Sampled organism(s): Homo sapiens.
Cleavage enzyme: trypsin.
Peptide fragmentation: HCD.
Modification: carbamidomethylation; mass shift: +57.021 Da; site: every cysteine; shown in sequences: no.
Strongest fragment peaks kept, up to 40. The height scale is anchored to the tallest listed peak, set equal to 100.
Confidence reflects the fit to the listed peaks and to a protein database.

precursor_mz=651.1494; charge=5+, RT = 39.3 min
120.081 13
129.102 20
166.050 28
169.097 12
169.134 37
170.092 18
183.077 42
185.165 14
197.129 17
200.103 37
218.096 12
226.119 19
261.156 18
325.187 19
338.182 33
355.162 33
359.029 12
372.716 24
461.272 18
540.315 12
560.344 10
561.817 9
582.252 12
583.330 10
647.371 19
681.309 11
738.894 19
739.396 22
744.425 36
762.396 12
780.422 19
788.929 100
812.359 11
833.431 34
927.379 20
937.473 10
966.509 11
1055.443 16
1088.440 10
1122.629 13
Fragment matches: 261.156: y(2) +NK; 461.272: y(4) +SL; 560.344: y(5) +V; 647.371: y(6) +S; 744.425: y(7) +P; 372.716: y(7)²⁺; 788.929: y(14)²⁺; 200.103: b(2) +AQ; 129.102: y(1)-H2O; 780.422: y(14)-NH3²⁺; 183.077: b(2)-NH3; 169.097: internal AP; 169.134: internal PV-CO; 197.129: internal PV; 226.119: internal QP; 325.187: internal QPV; 355.162: internal PAAD; 540.315: internal PVQSK; 762.396: internal PPRYTF; 120.081: F immonium
Top hit: AQPVQSKPQKASAPAADPPRYTFAPSVSLNK - fairly confident
Modifications: none; Chemical formula: C145H231N41O44; Calculated monoisotopic mass: 3250.7099 Da; Error: +0.2 ppm; Species: Homo sapiens; Precursor neutral mass: 3250.711 Da; Order taken from the database: A1-Q2, P3-D17, P18-A24, S28-L29, N30-K31